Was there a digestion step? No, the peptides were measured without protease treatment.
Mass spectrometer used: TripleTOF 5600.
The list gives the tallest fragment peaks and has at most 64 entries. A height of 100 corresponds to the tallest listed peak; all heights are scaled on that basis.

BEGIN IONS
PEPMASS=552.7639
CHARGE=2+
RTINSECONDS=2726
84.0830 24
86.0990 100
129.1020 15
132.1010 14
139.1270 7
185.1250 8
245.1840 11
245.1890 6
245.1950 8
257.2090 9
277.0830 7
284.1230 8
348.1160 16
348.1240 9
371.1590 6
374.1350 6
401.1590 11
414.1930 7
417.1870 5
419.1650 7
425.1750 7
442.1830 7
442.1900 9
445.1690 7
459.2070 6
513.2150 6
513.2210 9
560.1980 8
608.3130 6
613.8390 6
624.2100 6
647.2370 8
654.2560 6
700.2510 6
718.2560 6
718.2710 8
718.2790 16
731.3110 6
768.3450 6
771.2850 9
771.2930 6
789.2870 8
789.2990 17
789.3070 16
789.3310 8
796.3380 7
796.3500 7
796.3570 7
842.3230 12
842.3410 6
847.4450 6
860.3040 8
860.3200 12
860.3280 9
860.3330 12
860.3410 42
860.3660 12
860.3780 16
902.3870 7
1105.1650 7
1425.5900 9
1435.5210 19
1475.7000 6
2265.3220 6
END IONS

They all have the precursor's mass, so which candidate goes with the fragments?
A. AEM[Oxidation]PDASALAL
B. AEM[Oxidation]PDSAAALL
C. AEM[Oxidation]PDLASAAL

It is B, AEM[Oxidation]PDSAAALL. Compare the matched b and y ions: 7 for A, 9 for B and 5 for C.

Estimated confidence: 0.99
Identified fragments: [(86.0990, "imm. L/I"), (132.1010, "y1"), (245.1840, "y2"), (284.1230, "b3-CH4SO"), (348.1240, "b3"), (374.1350, "int EM[Oxidation]P"), (442.1900, "int PDSAA"), (445.1690, "b4"), (560.1980, "b5"), (647.2370, "b6"), (700.2510, "b7-H2O"), (718.2710, "b7"), (771.2930, "b8-H2O"), (789.3070, "b8"), (796.3380, "b9-CH4SO"), (842.3410, "b9-H2O"), (860.3410, "b9")]